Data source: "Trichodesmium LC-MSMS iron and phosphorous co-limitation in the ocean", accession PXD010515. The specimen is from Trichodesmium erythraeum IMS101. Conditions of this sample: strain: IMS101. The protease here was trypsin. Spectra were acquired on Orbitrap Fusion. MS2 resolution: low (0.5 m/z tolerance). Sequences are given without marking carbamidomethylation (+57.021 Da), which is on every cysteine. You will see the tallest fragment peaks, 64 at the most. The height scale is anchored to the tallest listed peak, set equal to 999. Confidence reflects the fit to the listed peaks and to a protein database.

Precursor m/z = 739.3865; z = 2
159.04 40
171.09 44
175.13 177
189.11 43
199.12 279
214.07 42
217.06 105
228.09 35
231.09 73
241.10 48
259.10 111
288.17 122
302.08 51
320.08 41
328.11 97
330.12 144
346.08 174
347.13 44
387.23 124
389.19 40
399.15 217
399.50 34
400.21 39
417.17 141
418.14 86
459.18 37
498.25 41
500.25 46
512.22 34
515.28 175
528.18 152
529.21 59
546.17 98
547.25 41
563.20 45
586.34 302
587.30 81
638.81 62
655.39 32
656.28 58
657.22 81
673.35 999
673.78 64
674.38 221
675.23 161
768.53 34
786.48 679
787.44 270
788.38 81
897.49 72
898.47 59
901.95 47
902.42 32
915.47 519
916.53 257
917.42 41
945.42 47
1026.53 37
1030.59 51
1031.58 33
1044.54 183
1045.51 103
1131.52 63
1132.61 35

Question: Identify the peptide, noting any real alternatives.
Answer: QFASEEISAQVLR
Posterior probability: 0.99

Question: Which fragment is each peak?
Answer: {"y1+": 175.13, "b2-NH3+": 259.10, "y2+": 288.17, "b3-NH3+": 330.12, "b3+": 347.13, "y3+": 387.23, "b4-NH3+": 417.17, "y4-NH3+": 498.25, "y4+": 515.28, "b5-NH3+": 546.17, "b5-NH3+ iso1": 547.25, "b5+": 563.20, "y5+": 586.34, "y5+ iso1": 587.30, "y6-H2O+": 655.39, "y6-NH3+": 656.28, "y6+": 673.35, "y7-H2O+": 768.53, "y7+": 786.48, "y7+ iso1": 787.44, "y8-H2O+": 897.49, "y8+": 915.47, "y8+ iso1": 916.53, "b9-H2O+": 945.42, "y9-H2O+": 1026.53, "y9+": 1044.54, "y9+ iso1": 1045.51, "y10+": 1131.52, "y10+ iso1": 1132.61}

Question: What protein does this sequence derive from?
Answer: Chaperone protein DnaK (dnaK, Q116E2), residues 108 to 120.

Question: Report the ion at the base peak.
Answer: That's y6+ at m/z 673.35, in other words the last 6 residues (SAQVLR), charge 1+.

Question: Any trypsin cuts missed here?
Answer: No, none.

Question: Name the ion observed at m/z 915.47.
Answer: The peak at m/z 915.47 is assigned to y8+, which represents the last 8 residues (EISAQVLR), charge 1+.